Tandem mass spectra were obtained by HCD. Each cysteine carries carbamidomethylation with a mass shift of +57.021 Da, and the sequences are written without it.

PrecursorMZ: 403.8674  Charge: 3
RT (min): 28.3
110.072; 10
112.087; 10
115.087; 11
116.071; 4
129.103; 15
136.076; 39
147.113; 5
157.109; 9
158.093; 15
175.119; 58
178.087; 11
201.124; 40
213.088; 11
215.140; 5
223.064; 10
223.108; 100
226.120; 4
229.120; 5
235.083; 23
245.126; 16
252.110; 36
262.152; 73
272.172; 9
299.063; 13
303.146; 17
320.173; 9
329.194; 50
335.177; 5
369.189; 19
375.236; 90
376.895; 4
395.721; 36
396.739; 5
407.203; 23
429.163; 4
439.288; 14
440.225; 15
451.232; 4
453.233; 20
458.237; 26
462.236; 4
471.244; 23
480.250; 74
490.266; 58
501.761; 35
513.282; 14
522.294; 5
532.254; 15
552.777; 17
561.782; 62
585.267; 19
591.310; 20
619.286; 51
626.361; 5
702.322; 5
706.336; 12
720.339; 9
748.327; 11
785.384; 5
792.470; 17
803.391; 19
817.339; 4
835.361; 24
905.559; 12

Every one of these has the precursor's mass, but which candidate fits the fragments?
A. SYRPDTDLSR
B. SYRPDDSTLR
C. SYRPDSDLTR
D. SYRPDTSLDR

A, which is SYRPDTDLSR. The matched b and y ions number 13 for A, 8 for B, 8 for C and 10 for D.

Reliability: secure
Peaks accounted for: imm R-NH3 at 112.087 | imm Y at 136.076 | y1-H2O at 157.109 | y1-NH3 at 158.093 | y1 at 175.119 | LS internal at 201.124 | PD internal at 213.088 | a2 at 223.108 | DL internal at 229.120 | y2-NH3 at 245.126 | y2 at 262.152 | YR internal at 320.173 | RPD internal at 369.189 | y3 at 375.236 | b3 at 407.203 | PDTD internal at 429.163 | y8-H2O^2 at 471.244 | y8^2 at 480.250 | y4 at 490.266 | YRPD internal at 532.254 | y9-H2O^2 at 552.777 | y9^2 at 561.782 | y5 at 591.310 | b5 at 619.286 | b6-H2O at 702.322 | y6 at 706.336 | b6 at 720.339 | y7-H2O at 785.384 | y7 at 803.391 | b7 at 835.361